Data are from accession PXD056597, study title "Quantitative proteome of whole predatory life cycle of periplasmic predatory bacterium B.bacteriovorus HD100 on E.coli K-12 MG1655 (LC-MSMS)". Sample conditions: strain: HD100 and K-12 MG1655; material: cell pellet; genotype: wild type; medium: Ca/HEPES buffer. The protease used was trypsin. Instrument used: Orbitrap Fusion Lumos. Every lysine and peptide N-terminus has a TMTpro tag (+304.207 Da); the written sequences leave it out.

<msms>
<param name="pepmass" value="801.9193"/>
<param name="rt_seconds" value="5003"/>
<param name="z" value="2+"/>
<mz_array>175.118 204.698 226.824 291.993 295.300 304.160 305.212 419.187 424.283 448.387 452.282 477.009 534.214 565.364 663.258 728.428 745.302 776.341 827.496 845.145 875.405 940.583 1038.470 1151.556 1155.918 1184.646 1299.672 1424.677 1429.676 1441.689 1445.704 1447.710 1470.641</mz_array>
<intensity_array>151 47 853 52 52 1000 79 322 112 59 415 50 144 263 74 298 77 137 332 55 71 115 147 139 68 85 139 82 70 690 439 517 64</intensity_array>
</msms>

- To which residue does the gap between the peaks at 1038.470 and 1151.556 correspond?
  Observed difference: 113.086. Matching residue: leucine or isoleucine (L/I). Residue mass: 113.084.

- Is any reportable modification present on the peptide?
  The answer is no.

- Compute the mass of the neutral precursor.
  Subtract 1.00728 from the m/z and multiply the result by 2: 1601.824 Da.

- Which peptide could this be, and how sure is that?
  FIYVLEDDER, 0.99

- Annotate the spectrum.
  y1	175.118
y2	304.160
y3	419.187
y4	534.214
y5	663.258
y6	776.341
y7	875.405
y8	1038.470
y9	1151.556
b1	452.282
b2	565.364
b3	728.428
b4	827.496
b5	940.583
b7	1184.646
b8	1299.672
a1	424.283
tag ion	305.212

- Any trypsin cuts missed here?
  No, none.

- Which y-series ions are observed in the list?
  y1, y2, y3, y4, y5, y6, y7, y8 and y9.

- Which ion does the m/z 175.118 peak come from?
  For m/z 175.118, the assignment is y1: the last residue (R), charge 1+.